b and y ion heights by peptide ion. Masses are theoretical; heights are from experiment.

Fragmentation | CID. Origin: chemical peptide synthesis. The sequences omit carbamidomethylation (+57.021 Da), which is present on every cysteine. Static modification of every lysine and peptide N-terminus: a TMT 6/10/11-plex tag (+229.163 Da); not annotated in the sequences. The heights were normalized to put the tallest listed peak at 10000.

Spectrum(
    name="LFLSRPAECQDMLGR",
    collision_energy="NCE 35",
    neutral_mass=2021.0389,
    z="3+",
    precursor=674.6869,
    peaks={232.14: (200, "y2"), 343.25: (800, "b1"), 345.22: (300, "y3"), 423.77: (600, "b5++"), 440.19: (100, "y7++"), 472.30: (500, "b6++"), 476.26: (3401, "y4"), 490.32: (800, "b2"), 504.72: (300, "y8++"), 507.82: (200, "b7++"), 540.23: (200, "y9++"), 572.34: (700, "b8++"), 588.76: (400, "y10++"), 591.29: (400, "y5"), 603.41: (1300, "b3"), 652.36: (3101, "b9++"), 666.81: (1200, "y11++"), 690.44: (400, "b4"), 710.33: (700, "y12++"), 716.38: (500, "b10++"), 719.35: (400, "y6"), 766.87: (500, "y13++"), 773.90: (10000, "b11++"), 839.42: (2000, "b12++"), 840.40: (2500, "y14++"), 846.54: (600, "b5"), 879.38: (900, "y7"), 895.96: (1400, "b13++"), 924.47: (1700, "b14++"), 1008.42: (400, "y8"), 1079.46: (100, "y9"), 1176.51: (1200, "y10")}
)

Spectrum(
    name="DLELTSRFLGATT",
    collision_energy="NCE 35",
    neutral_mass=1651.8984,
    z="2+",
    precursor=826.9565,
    peaks={345.20: (3201, "b1"), 426.73: (100, "y8++"), 458.28: (2000, "b2"), 522.80: (2100, "b7++"), 587.32: (6602, "b3"), 596.33: (2100, "b8++"), 609.32: (100, "y6"), 652.87: (3401, "b9++"), 681.38: (3101, "b10++"), 700.41: (2500, "b4"), 716.90: (7100, "b11++"), 765.43: (200, "y7"), 767.43: (10000, "b12++"), 801.46: (1700, "b5"), 852.46: (1500, "y8"), 888.49: (600, "b6"), 953.51: (2700, "y9"), 1044.59: (1000, "b7"), 1066.59: (4700, "y10"), 1191.66: (200, "b8"), 1195.63: (1899, "y11"), 1304.74: (500, "b9"), 1308.72: (3501, "y12"), 1361.76: (300, "b10"), 1432.80: (800, "b11")}
)

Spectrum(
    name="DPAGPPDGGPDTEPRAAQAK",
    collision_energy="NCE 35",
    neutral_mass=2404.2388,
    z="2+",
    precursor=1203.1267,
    peaks={345.20: (200, "b1"), 513.29: (100, "b3"), 570.31: (300, "b4"), 764.41: (1700, "b6"), 879.44: (2400, "b7"), 880.43: (600, "b16++"), 918.48: (400, "y16++"), 946.99: (500, "y17++"), 970.60: (2700, "y7"), 993.48: (100, "b9"), 1031.03: (10000, "y19++"), 1412.77: (100, "y11"), 1435.65: (400, "b13"), 1526.81: (2500, "y13"), 1835.94: (100, "y16")}
)

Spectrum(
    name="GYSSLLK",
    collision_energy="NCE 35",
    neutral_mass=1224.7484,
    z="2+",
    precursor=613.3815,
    peaks={287.19: (300, "b1"), 345.24: (300, "y4++"), 376.28: (10000, "y1"), 470.29: (300, "y6++"), 489.36: (6699, "y2"), 537.29: (5498, "b3"), 602.44: (3401, "y3"), 624.32: (4399, "b4"), 689.48: (7900, "y4"), 737.40: (6499, "b5"), 850.49: (7402, "b6")}
)